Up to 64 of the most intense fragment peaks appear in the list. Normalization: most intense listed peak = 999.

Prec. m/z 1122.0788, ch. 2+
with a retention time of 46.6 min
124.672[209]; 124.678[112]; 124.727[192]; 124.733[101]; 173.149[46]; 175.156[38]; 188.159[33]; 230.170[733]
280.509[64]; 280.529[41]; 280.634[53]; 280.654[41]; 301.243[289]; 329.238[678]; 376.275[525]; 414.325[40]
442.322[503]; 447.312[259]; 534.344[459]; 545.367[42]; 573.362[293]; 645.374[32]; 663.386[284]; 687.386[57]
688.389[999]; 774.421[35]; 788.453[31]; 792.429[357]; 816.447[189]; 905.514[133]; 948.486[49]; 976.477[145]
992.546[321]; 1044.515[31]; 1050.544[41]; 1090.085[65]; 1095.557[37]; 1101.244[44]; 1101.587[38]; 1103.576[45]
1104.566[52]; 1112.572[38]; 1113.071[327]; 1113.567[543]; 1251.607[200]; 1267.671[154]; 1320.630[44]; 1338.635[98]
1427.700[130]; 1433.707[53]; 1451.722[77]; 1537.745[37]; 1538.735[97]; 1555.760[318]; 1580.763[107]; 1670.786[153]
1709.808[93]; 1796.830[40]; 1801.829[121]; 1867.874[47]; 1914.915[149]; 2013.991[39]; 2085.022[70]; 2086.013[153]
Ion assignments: 376.28 -> y1 | 447.31 -> y2 | 534.34 -> y3 | 663.39 -> y4 | 792.43 -> y5 | 905.51 -> y6 | 992.55 -> y7 | 1267.67 -> y9 | 1427.70 -> y10 | 1555.76 -> y11 | 1670.79 -> y12 | 1801.83 -> y13 | 1914.92 -> y14 | 329.24 -> b1 | 442.32 -> b2 | 573.36 -> b3 | 688.39 -> b4 | 816.45 -> b5 | 976.48 -> b6 | 1251.61 -> b8 | 1338.64 -> b9 | 1451.72 -> b10 | 1580.76 -> b11 | 1709.81 -> b12 | 1796.83 -> b13 | 1867.87 -> b14 | 645.37 -> y4-H2O | 774.42 -> y5-H2O | 1103.58 -> y8-NH3 | 1537.75 -> y11-H2O | 1538.74 -> y11-NH3 | 1320.63 -> b9-H2O | 1433.71 -> b10-H2O | 301.24 -> a1 | 414.33 -> a2 | 545.37 -> a3 | 788.45 -> a5 | 948.49 -> a6 | 1113.07 -> prec-H2O^2+ | 1113.57 -> prec-NH3^2+ | 230.17 -> cleaved tag
Call: (+229.16)-VLMDQC(+57.02)FQSIEESAK(+229.16)
P(correct): 99%
Alternative assignments: -
Mods: a TMT 6/10/11-plex tag on the N-terminus, carbamidomethylation on C6 and a TMT 6/10/11-plex tag on K15 | Precursor mass error: +2.3 ppm | Cleavages seen: 13 of 14 | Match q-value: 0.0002 | Protein match: GAK system XXXCH domain-containing protein (DQK91_04140, A0A6P1ZJW0) | Location: 8-22 | Observed mass: 2242.143 Da

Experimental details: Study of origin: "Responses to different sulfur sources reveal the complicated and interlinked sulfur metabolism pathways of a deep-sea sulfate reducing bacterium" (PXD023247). Derived from Oceanidesulfovibrio marinus. Experimental condition: run type: fraction series; strain: CS1; material: cells. Enzyme used for proteolysis: trypsin. Run on Q Exactive Plus, fragmented with HCD.